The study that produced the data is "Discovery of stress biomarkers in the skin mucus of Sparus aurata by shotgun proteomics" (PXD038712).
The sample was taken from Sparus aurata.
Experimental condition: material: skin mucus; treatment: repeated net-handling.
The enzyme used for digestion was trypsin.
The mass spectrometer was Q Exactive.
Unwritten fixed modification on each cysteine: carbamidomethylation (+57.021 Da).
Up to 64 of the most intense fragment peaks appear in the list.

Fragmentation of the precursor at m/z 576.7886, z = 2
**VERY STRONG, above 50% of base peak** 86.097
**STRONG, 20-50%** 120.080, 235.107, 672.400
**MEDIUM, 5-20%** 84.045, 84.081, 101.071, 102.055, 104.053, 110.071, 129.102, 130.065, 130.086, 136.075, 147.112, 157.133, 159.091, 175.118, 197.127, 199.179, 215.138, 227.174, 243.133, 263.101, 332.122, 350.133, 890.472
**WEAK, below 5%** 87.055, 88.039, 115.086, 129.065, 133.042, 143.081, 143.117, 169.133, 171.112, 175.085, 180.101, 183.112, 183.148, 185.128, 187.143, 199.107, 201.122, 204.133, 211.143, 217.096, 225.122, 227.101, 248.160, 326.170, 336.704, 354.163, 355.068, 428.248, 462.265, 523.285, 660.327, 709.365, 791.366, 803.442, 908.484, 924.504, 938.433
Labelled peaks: 86.097 (imm. L/I), 88.039 (a1), 104.053 (imm. M), 120.080 (imm. F), 175.118 (y1), 183.112 (internal TV-H2O), 183.148 (internal PL-CO), 187.143 (internal LT-CO), 197.127 (internal LT-H2O), 201.122 (internal TV), 211.143 (internal PL), 215.138 (internal LT), 235.107 (a2), 263.101 (b2), 332.122 (b3-H2O), 336.704 (y6++), 350.133 (b3), 462.265 (y4), 672.400 (y6), 803.442 (y7), 890.472 (y8)
Candidates, best first:
  DFSMPLTVSR	99%
Mods: none; Formula: C50H81N13O16S; Theoretical neutral mass: 1151.5645 Da; Protein's organism: Sparus aurata